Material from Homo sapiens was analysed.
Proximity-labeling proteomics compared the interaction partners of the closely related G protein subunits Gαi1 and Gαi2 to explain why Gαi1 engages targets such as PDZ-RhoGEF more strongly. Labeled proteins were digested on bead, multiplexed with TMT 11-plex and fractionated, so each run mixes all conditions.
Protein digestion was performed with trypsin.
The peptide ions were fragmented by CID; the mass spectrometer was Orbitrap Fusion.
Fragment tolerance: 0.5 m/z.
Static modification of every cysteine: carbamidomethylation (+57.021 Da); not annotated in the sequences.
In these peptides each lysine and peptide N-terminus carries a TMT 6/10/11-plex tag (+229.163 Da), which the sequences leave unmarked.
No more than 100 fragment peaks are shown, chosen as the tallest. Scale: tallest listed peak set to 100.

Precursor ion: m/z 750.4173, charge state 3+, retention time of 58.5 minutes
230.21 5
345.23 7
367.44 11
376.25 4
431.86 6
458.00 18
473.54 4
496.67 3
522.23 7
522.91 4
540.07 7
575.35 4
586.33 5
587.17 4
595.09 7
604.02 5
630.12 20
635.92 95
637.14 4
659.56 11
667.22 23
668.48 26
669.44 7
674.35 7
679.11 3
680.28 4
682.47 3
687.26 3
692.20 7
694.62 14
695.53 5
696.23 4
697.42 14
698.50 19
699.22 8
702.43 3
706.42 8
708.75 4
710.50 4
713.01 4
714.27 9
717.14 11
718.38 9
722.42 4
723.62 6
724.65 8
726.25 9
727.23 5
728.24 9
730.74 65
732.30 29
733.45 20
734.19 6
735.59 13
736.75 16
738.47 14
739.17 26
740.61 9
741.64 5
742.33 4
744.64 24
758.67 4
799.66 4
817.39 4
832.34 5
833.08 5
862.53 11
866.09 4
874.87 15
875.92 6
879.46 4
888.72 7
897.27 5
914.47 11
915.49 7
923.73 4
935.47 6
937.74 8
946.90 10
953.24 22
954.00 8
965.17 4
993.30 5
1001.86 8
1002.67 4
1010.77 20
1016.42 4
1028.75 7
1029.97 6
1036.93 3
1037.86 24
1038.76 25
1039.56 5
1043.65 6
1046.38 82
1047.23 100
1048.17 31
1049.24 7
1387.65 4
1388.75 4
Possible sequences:
- DLQGRDEQSEEKK, 0.99
Modified residues: only the fixed ones; Elemental formula: C86[13C]12H164N23[15N]3O33; Calculated monoisotopic mass: 2248.2268 Da; Precursor mass error: +1.5 ppm; Explained intensity: 26%; Species: Homo sapiens; Measured neutral mass: 2248.230 Da; Order not shown by the fragments: L2-R5, Q8-E10
Peak annotations:
345.23 → b1
367.44 → y2²⁺
376.25 → y1
458.00 → b6²⁺
522.23 → b7²⁺
604.02 → y6²⁺
635.92 → y12³⁺
659.56 → y7-H2O²⁺
668.48 → y7²⁺
694.62 → b10²⁺
726.25 → y8²⁺
744.64 → p-H2O³⁺
799.66 → b5
862.53 → y3
914.47 → b6
915.49 → b6+i
937.74 → b12²⁺
953.24 → y12²⁺
1043.65 → b7
1387.65 → b10
1388.75 → b10+i